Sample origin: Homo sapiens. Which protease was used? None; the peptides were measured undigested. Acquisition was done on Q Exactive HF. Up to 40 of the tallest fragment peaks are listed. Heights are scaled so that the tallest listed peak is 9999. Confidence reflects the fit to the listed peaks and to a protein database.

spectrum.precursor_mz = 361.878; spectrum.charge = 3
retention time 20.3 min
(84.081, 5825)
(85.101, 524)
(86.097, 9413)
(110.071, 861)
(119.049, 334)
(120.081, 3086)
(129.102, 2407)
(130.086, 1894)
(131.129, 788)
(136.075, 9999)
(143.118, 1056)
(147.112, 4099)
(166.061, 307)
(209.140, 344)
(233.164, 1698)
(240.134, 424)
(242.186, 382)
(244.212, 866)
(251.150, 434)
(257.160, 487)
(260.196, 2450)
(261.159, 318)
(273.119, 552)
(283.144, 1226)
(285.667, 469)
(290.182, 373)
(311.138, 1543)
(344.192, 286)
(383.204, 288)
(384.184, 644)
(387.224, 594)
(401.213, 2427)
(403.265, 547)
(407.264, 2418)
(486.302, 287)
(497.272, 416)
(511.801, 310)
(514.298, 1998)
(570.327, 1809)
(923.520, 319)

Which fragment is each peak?
84.081  immonium K-17
86.097  immonium L/I
120.081  b2-18^2+
129.102  y1-18
130.086  y1-17
136.075  immonium Y
147.112  y1
233.164  internal FI-28
240.134  b2-17
242.186  y2-18
257.160  b2
260.196  y2
261.159  internal FI
273.119  internal QSG
283.144  internal YF-28
285.667  y4^2+
311.138  internal YF
344.192  b3
383.204  b4-18
384.184  b4-17
401.213  b4
407.264  y3
486.302  a5
497.272  b5-17
514.298  b5
570.327  y4

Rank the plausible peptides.
1. KQSGLYFIK [99%]

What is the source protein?
Fibrinogen gamma chain (FGG, P02679), residues 188 to 196.